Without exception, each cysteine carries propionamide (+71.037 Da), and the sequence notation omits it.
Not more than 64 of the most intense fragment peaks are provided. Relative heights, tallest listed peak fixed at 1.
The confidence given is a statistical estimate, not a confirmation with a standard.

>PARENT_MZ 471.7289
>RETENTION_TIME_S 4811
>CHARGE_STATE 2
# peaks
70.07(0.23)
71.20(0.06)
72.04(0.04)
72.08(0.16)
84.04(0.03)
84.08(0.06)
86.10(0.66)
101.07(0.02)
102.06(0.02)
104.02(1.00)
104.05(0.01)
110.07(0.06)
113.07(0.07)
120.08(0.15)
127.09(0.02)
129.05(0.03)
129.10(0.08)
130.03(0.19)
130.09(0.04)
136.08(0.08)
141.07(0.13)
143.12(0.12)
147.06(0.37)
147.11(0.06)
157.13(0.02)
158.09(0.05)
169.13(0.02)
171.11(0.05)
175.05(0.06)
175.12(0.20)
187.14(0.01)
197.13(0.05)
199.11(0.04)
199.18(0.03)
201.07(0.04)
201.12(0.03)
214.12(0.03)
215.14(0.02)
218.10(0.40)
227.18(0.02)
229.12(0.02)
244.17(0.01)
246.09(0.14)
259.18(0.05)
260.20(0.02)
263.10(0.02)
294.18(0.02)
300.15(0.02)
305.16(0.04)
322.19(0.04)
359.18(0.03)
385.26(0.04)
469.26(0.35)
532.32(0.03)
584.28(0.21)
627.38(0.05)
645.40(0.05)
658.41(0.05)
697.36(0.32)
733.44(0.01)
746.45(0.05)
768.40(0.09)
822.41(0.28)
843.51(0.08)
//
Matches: {"CALDFFR": 0.99}
PTMs: only the fixed ones
Chemical formula: C43H63N11O11S
Calculated monoisotopic mass: 941.4429 Da
Precursor mass error: +0.3 ppm
Matched intensity: 47%
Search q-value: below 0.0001
Protein match: NADH dehydrogenase [ubiquinone] 1 alpha subcomplex subunit 8 (NDUFA8, P51970)
Protein positions: 66-72
Taxon: Homo sapiens
Observed mass: 941.443 Da
Fragment annotation:
immonium L/I	86.10
immonium F	120.08
a1	147.06
y1-NH3	158.09
y1	175.12
internal LD-CO	201.12
a2	218.10
internal LD	229.12
b2	246.09
internal DF	263.10
internal ALD	300.15
y2-NH3	305.16
y2	322.19
b3	359.18
y3	469.26
y4	584.28
y5	697.36
y6	768.40

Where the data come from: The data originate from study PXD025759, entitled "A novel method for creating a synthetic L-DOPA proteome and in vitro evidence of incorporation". The sample was taken from Homo sapiens. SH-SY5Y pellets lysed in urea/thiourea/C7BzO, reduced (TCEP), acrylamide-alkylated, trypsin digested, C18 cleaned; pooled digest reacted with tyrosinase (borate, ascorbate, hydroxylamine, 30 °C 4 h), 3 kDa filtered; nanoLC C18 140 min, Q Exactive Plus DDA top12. Recorded for this sample: strain: SH-SY5Y; material: cell lysate tryptic digest (pooled, untreated cells); treatment: none (unconverted control digest); dose: none. Proteolysis: trypsin.